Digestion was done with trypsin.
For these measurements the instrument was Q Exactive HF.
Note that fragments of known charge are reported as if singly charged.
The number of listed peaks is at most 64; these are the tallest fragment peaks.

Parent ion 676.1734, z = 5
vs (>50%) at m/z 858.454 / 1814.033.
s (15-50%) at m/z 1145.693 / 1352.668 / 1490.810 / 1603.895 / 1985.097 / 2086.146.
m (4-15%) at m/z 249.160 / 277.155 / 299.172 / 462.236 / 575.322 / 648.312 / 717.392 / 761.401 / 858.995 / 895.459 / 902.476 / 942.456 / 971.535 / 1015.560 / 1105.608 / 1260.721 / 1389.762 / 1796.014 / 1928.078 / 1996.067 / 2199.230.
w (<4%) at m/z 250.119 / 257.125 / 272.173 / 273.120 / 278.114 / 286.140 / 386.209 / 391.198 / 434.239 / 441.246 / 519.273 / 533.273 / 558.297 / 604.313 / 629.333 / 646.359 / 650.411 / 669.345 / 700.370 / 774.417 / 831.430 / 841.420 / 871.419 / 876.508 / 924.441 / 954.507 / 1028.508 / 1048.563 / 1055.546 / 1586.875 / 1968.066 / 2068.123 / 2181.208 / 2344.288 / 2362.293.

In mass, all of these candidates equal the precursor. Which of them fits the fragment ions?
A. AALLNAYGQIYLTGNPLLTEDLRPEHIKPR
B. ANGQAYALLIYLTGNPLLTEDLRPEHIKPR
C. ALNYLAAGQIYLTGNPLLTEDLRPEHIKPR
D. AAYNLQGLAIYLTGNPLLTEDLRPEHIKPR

C = ALNYLAAGQIYLTGNPLLTEDLRPEHIKPR.

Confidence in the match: 0.99
Identified fragments:
1814.033,y15
1603.895,y13
1490.810,y12
2086.146,y18
1145.693,y9
1985.097,y17
2199.230,y19
1389.762,y11
858.995,y14 2+
249.160,int(YL-CO)
1928.078,y16
299.172,b3
277.155,int(YL)
1796.014,y15-H2O
902.476,b9
462.236,b4
1260.721,y10
717.392,b7
1015.560,b10
575.322,b5
700.370,b7-NH3
391.198,int(LNY)
250.119,int(NY-CO)
876.508,y7
2362.293,y20
646.359,b6
272.173,y2
1586.875,y13-NH3
2181.208,y19-H2O
558.297,b5-NH3
2344.288,y20-H2O
273.120,int(TGN)
650.411,y5
434.239,a4
278.114,int(NY)
257.125,int(AGQ)
774.417,b8
2068.123,y18-H2O
629.333,b6-NH3
1968.066,y17-NH3
669.345,int(PLLTED)